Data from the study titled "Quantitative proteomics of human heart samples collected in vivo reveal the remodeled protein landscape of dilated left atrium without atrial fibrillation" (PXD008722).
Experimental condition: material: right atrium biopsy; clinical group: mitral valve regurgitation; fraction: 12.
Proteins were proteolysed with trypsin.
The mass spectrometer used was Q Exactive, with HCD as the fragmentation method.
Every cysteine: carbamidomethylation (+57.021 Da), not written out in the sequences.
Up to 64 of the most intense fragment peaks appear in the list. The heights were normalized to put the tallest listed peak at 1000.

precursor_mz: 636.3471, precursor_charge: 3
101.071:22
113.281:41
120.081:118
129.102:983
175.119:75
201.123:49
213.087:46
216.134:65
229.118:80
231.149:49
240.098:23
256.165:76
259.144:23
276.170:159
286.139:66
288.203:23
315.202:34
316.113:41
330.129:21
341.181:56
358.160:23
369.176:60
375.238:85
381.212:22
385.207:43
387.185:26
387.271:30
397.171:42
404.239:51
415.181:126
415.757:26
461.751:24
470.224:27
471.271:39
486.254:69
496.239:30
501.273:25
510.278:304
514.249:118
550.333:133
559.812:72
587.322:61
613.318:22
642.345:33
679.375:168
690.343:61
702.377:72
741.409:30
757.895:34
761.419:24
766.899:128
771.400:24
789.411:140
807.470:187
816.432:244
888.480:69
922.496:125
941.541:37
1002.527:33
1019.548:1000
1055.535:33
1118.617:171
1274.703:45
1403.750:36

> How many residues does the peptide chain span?
Residue count: 16.

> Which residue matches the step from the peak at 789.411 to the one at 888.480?
Gap: 99.069 | Match: valine (V) | Residue mass: 99.068

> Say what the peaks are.
- 175.119: y1 +R
- 288.203: y2 +L
- 387.271: y3 +V
- 550.333: y4 +Y
- 679.375: y5 +E
- 807.470: y6 +K
- 404.239: y6++
- 922.496: y7 +D
- 461.751: y7++
- 1019.548: y8 +P
- 510.278: y8++
- 1118.617: y9 +V
- 559.812: y9++
- 1274.703: y11 +GV
- 1403.750: y12 +E
- 702.377: y12++
- 766.899: y13++ +E
- 816.432: y14++ +V
- 587.322: y15+++ +K
- 276.170: b2 +FK
- 375.238: b3 +V
- 690.343: b6 +EEG
- 789.411: b7 +V
- 888.480: b8 +V
- 1002.527: y8-NH3
- 501.273: y8-H2O++
- 757.895: y13-H2O++
- 259.144: b2-NH3
- 771.400: b7-H2O
- 761.419: a7
- 201.123: internal VE-CO
- 213.087: internal PD
- 229.118: internal VE
- 256.165: internal GVV
- 286.139: internal EGV
- 316.113: internal EEG
- 341.181: internal PDK
- 358.160: internal VEE
- 385.207: internal EGVV
- 415.181: internal VEEG
- 470.224: internal PDKE
- 486.254: internal KVEE
- 120.081: imm. F

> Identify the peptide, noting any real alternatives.
FKVEEGVVPDKEYVLR
Match confidence: 99%